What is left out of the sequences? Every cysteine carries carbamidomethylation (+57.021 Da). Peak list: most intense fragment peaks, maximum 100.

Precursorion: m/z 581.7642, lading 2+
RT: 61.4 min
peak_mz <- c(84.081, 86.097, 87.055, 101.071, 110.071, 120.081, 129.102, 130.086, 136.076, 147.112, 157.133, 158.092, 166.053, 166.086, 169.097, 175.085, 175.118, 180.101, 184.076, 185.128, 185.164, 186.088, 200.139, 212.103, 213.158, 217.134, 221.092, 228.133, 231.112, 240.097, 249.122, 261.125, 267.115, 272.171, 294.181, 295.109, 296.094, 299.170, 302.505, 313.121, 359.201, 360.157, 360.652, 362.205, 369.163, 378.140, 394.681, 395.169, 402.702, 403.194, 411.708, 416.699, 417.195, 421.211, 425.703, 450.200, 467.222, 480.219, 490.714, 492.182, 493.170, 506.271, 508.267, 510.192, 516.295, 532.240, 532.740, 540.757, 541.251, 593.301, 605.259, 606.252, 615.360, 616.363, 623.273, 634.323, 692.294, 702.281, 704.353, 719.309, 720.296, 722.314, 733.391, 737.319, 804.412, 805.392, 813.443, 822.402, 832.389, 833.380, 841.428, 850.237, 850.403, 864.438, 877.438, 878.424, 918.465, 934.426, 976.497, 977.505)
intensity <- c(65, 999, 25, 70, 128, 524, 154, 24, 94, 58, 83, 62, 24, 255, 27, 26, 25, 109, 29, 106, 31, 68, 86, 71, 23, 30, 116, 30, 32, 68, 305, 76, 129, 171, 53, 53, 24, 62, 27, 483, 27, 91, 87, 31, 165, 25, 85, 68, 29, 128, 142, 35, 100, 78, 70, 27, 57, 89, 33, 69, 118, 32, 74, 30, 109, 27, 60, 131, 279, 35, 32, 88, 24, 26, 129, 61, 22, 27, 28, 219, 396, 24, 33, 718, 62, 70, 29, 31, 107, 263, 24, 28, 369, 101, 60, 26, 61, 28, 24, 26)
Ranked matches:
  QEHDLNIM(ox)F, probability 0.99
Mods: oxidation on M8
Molecular formula: C50H75N13O17S
Calculated mass: 1161.5125 Da
Precursor mass error: +1.2 ppm
Intensity explained: 62%
Order not fixed by the main ion series: Q1-H3
Explained peaks: 166.086 y1+ +F, 313.121 y2+ +M(ox), 395.169 b3+ +QEH, 510.192 b4+ +D, 623.273 b5+ +L, 737.319 b6+ +N, 369.163 b6++, 850.403 b7+ +I, 425.703 b7++, 249.122 y2-CH4SO+, 295.109 y2-H2O+, 362.205 y3-CH4SO+, 240.097 b2-H2O+, 378.140 b3-NH3+, 492.182 b4-H2O+, 493.170 b4-NH3+, 606.252 b5-NH3+, 719.309 b6-H2O+, 720.296 b6-NH3+, 360.157 b6-H2O++, 360.652 b6-NH3++, 832.389 b7-H2O+, 833.380 b7-NH3+, 416.699 b7-H2O++, 417.195 b7-NH3++, 490.714 b8-NH3++, 101.071 a1+, 822.402 a7+, 200.139 internal LN-CO, 228.133 internal LN, 261.125 internal IM(ox), 480.219 internal HDLN, 86.097 immonium L/I, 87.055 immonium N, 110.071 immonium H, 120.081 immonium F

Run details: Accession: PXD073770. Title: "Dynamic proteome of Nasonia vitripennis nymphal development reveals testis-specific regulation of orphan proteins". Taxon: Nasonia vitripennis. For digestion, trypsin was used. Instrument for these spectra: Q Exactive HF.